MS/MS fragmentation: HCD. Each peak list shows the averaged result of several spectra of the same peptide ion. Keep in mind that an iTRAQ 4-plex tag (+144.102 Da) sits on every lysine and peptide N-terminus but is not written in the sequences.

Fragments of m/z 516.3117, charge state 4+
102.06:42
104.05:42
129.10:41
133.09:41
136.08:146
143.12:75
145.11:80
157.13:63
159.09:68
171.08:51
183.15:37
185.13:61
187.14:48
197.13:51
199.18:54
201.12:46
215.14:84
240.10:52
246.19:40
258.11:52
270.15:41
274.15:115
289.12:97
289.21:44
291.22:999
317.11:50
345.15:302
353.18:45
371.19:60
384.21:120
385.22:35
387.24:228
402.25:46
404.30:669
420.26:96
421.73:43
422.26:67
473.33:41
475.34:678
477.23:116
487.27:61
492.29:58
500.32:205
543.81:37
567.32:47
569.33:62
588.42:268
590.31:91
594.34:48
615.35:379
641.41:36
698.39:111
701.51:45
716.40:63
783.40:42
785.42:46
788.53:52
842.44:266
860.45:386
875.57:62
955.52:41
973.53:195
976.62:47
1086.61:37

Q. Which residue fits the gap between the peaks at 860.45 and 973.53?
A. Subtraction gives 113.08, which matches the residue mass of leucine or isoleucine (L/I) (113.08).

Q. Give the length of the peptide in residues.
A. Number of residues: 17.

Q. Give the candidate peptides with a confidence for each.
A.
* EIIDTSGILTSSLLALK - confident

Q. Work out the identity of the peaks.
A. 291.22 = y1+, 475.34 = y3+, 404.30 = y2+, 860.45 = b7+, 615.35 = b4+, 588.42 = y4+, 842.44 = b7-H2O+, 387.24 = b2+, 500.32 = b3+, 973.53 = b8+, 274.15 = b1+, 698.39 = b5-H2O+, 215.14 = int LT, 145.11 = tag ion, 157.13 = int LA-CO, 716.40 = b5+, 875.57 = y7+, 185.13 = int LA, 788.53 = y6+, 197.13 = int LT-H2O, 187.14 = int LT-CO, 976.62 = y8+, 785.42 = b6-H2O+, 201.12 = int SL, 701.51 = y5+, 102.06 = immonium E, 955.52 = b8-H2O+, 1086.61 = b9+